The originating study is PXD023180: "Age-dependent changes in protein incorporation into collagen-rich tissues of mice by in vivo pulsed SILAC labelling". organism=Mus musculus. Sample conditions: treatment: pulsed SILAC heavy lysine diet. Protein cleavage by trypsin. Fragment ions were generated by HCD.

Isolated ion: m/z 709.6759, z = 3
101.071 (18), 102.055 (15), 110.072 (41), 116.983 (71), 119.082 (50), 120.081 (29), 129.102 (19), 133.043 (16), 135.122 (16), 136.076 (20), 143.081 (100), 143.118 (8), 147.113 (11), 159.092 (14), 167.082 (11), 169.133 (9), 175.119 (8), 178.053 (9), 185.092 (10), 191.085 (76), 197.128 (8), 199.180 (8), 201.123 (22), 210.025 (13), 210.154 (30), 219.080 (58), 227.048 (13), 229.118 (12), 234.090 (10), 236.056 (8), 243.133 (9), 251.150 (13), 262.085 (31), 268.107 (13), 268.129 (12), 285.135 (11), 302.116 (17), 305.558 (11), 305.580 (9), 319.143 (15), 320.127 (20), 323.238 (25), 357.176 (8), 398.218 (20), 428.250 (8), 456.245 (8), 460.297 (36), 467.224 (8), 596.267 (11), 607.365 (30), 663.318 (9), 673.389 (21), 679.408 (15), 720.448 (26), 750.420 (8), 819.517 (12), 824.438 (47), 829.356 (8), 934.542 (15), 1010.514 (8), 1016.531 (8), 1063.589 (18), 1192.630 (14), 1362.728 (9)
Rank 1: SMTC(+57.02)PSTGLEEDVLFHIGK(+6.02) (confidence 0.99)
Monoisotopic mass: 2126.0120 Da
Precursor error: -2.9 ppm
Matched intensity: 46%
Backbone bonds with an ion: 13 of 18
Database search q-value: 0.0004
From protein: 2-oxoglutarate dehydrogenase complex component E1 (Ogdh, Q60597)
Taxon: Mus musculus
Annotated peaks: 191.085 -> a2 | 219.080 -> b2 | 824.438 -> y15++ | 110.072 -> imm(H) | 460.297 -> y4 | 210.154 -> y2 | 607.365 -> y5 | 120.081 -> imm(F) | 720.448 -> y6 | 323.238 -> y3 | 398.218 -> LFH internal | 320.127 -> b3 | 1063.589 -> y9 | 302.116 -> b3-H2O | 135.122 -> y1-H2O | 133.043 -> imm(C(cam)) | 934.542 -> y8 | 102.055 -> imm(E) | 1192.630 -> y10 | 819.517 -> y7 | 1362.728 -> y12 | 456.245 -> PSTGL internal